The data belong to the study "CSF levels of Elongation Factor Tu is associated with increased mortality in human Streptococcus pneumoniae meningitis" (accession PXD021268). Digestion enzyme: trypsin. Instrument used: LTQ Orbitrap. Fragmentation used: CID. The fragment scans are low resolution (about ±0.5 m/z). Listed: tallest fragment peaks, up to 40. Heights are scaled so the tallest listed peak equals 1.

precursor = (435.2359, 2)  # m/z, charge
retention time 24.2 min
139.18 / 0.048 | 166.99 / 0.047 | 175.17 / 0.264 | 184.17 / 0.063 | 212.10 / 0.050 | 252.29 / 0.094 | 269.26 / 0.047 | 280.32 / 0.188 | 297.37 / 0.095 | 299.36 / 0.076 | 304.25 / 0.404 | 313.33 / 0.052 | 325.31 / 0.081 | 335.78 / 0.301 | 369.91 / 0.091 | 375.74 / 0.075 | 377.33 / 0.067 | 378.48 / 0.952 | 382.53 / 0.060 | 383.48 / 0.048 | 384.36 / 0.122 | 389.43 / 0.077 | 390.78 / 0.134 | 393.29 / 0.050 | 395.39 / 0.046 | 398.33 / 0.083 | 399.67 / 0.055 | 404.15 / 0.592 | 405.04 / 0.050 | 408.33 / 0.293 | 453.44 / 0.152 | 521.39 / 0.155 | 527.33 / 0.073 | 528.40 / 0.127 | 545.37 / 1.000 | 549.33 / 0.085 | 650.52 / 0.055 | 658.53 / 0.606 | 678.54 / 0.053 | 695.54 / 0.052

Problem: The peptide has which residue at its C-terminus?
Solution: Residue: arginine (R).

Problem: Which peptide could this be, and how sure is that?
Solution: (cam)-GPLQLER, very likely

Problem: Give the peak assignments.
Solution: 175.17: y_1; 304.25: y_2; 545.37: y_4; 658.53: y_5; 378.48: y_6^2; 212.10: b_2; 325.31: b_3; 453.44: b_4; 695.54: b_6; 527.33: y_4-18; 528.40: y_4-17; 549.33: b_5-17; 678.54: b_6-17; 184.17: a_2; 297.37: a_3

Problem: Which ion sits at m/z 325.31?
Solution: The peak at m/z 325.31 belongs to b_3, i.e. the first 3 residues (GPL), charge 1+.

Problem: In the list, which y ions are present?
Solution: y1, y2, y4, y5 and y6.